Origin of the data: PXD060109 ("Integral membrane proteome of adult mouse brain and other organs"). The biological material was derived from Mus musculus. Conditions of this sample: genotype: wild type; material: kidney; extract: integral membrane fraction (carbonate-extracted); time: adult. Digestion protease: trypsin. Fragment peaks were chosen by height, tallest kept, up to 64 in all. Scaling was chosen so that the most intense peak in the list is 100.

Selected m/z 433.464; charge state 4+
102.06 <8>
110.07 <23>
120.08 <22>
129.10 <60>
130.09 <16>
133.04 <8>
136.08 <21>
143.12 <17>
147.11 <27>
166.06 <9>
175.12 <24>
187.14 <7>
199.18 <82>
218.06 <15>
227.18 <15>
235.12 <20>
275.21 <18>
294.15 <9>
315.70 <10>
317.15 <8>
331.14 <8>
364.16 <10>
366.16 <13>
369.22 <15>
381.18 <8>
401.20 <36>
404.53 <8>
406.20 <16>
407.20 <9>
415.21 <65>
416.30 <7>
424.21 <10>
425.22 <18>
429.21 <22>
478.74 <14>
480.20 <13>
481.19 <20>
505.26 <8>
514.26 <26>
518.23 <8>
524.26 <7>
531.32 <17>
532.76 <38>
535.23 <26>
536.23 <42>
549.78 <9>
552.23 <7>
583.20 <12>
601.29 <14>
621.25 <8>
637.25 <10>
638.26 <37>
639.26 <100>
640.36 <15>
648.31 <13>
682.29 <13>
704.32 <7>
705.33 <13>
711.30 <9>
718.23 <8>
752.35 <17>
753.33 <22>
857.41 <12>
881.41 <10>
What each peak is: imm. E (102.06) | imm. H (110.07) | y1-H2O (129.10) | y1-NH3 (130.09) | imm. Y (136.08) | y1 (147.11) | y2 (275.21) | b5++ (317.15) | y7++ (429.21) | y8++ (478.74) | y9-H2O++ (505.26) | y9++ (514.26) | b4-H2O (518.23) | b4 (536.23) | y10++ (549.78) | b6 (704.32) | y7 (857.41)
Rank 1: DKYEPAAVSEH[+57.0215]GDKK, 55%; or DKYEPAAVSEHGD[+57.0215]KK, 10%; or DKYEPAAVSE[+57.0215]HGDKK, 5%
The peaks do not settle the modification site.
Observed mass: 1729.827 Da